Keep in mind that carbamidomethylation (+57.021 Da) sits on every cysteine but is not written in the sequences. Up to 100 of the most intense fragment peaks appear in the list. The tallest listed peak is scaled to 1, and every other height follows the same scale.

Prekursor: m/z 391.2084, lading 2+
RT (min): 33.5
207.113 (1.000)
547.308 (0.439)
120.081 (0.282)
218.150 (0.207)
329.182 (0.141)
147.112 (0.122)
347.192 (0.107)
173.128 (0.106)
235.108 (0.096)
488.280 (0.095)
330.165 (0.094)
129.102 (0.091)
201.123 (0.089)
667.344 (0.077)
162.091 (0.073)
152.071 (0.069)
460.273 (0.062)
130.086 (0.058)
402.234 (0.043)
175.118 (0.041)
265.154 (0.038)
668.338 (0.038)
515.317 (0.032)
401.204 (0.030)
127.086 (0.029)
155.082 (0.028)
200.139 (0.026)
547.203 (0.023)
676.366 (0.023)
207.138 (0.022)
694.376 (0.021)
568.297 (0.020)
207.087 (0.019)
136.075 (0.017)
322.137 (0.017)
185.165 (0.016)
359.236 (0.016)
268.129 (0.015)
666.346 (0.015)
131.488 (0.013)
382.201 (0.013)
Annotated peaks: 147.112: y1+ | 218.150: y2+ | 347.192: y3+ | 460.273: y4+ | 547.308: y5+ | 694.376: y6+ | 235.108: b2+ | 322.137: b3+ | 129.102: y1-H2O+ | 130.086: y1-NH3+ | 200.139: y2-H2O+ | 201.123: y2-NH3+ | 329.182: y3-H2O+ | 330.165: y3-NH3+ | 265.154: y5-H2O++ | 676.366: y6-H2O+ | 207.113: a2+ | 382.201: precursor-H2O++ | 401.204: internal-SIEA | 120.081: imm(F)
Leading candidate: SFSIEAK
Conf.: 0.99
Also possible: nothing close
Molecular formula: C35H56N8O12
Monoisotopic mass: 780.4018 Da
Bonds covered: 6 of 6
Protein: Integrin beta-3 (ITGB3, P05106)
Protein's organism: Homo sapiens

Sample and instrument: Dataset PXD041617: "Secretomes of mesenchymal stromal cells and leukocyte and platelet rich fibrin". The sample under study is from Homo sapiens. The sample: material: L-PRF conditioned medium; extract: conditioned medium, 3 kDa ultrafiltration. Cleavage enzyme: trypsin. Instrument: LTQ Orbitrap Elite, HCD.